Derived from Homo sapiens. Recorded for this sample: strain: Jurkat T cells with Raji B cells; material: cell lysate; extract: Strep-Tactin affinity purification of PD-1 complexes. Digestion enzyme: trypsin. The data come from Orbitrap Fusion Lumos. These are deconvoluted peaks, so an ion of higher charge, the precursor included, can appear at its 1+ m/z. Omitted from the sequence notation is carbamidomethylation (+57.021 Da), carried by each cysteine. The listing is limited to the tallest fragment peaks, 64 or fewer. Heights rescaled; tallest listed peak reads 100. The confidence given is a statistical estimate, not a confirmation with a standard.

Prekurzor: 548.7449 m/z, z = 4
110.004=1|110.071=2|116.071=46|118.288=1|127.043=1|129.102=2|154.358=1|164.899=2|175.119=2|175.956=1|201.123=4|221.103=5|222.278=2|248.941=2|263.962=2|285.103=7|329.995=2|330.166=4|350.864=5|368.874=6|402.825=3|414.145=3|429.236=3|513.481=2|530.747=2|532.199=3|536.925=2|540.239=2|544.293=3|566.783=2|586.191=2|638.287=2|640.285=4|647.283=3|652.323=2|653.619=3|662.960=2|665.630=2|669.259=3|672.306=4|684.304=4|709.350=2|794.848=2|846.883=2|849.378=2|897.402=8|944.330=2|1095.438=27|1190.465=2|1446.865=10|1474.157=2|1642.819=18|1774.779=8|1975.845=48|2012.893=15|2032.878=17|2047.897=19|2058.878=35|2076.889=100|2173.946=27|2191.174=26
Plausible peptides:
* M(ox)HEGDEGPGHHHKPGLGEGTP [fairly high]
Calculated mass: 2190.9501 Da; Precursor mass error: +0.2 ppm; Share of listed intensity explained: 52%; Backbone bonds with an ion: 8 of 20; Taxon: Homo sapiens; Precursor neutral mass: 2190.950 Da; Stretches of unproven order: M1-H2, G4-D5, E6-H10, K13-E18
What each peak is:
116.071,y1
285.103,b2
414.145,b3
586.191,b5
532.199,b10++
669.259,b12++
640.285,b18+++
1975.845,b19
2076.889,b20
709.350,y8-H2O
221.103,b2-CH4SO
2012.893,b20-CH4SO
2058.878,b20-H2O
110.071,imm H